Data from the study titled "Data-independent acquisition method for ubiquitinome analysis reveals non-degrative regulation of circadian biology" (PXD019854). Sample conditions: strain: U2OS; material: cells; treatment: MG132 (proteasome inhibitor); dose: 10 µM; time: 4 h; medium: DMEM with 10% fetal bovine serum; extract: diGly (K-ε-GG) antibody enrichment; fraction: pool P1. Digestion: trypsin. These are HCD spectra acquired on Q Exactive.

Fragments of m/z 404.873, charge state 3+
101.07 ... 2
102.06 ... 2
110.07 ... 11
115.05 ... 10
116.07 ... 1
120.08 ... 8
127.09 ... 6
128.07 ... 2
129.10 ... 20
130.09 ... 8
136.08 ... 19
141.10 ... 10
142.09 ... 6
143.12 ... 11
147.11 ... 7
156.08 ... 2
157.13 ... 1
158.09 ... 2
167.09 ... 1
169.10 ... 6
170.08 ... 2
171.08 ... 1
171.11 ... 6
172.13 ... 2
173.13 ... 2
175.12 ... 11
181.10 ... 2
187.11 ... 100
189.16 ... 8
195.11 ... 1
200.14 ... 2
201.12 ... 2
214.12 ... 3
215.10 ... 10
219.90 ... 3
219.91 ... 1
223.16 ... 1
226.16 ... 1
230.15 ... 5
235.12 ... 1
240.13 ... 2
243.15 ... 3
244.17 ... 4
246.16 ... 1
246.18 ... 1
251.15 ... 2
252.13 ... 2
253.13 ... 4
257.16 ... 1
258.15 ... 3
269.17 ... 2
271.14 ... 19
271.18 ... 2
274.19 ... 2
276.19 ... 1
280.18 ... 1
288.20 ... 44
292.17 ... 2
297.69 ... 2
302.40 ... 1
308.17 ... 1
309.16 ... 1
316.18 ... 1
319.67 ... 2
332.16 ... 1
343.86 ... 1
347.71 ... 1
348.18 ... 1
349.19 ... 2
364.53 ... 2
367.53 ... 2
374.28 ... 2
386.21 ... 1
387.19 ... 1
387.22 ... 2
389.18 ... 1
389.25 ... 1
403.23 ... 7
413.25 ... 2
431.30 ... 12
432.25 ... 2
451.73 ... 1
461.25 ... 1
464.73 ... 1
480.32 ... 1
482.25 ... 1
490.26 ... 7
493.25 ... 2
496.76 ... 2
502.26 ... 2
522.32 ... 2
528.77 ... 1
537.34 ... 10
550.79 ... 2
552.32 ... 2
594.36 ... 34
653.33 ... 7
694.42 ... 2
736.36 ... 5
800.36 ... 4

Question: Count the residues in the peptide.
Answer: Its length is 9 residues.

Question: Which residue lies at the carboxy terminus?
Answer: Arginine, written R.

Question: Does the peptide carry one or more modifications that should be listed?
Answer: Yes, the peptide bears a diglycine remnant of ubiquitin on K3 and oxidation on M4.

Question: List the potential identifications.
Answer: VAK[GG]M[Oxidation]YSDLR
Confidence: confident, 99%

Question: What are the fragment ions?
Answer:
288.20: y2
136.08: imm(Y)
143.12: a2
175.12: y1
653.33: y5
490.26: y4
403.23: y3
171.11: b2
736.36: y6-64
800.36: y6
158.09: y1-17
413.25: b3
271.18: y2-17
386.21: y3-17

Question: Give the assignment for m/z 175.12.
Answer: The m/z 175.12 peak is y1, meaning the last residue (R), charge 1+.

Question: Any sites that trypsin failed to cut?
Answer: Count: 0.

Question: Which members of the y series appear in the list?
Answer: y1, y2, y3, y4, y5 and y6.

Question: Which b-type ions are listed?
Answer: b2 and b3.